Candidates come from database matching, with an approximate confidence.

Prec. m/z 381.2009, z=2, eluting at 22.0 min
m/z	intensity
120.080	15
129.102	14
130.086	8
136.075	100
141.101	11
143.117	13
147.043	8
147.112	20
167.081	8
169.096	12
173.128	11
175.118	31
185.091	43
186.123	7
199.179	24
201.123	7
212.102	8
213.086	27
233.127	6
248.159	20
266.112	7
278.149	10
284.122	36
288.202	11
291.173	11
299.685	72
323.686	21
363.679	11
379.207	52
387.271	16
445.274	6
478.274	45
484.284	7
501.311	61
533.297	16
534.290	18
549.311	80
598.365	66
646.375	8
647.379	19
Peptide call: DPAVGFR
Confidence: 99%
Next best: n/a
Error: +0.6 ppm; Bonds covered: 5 of 6; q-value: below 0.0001; From protein: Thioredoxin domain-containing protein 17 (txdc-17, Q9BL27); Position in protein: 84-90; Protein's organism: Caenorhabditis elegans; Precursor neutral mass: 760.387 Da; Stretches of unproven order: G5-F6
Interpreted peaks: [(120.080, "Imm-F"), (175.118, "y1"), (185.091, "a2"), (213.086, "b2"), (266.112, "b3-18"), (284.122, "b3"), (323.686, "y6(2+)"), (379.207, "y3"), (478.274, "y4"), (549.311, "y5")]

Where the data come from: The sample was sourced from Caenorhabditis elegans. Sample conditions: material: embryos; treatment: heat stress (26 °C); extract: GFP-Trap immunoprecipitation. Digest: trypsin. For these measurements the instrument was Orbitrap Exploris 480 and fragmentation was done by HCD.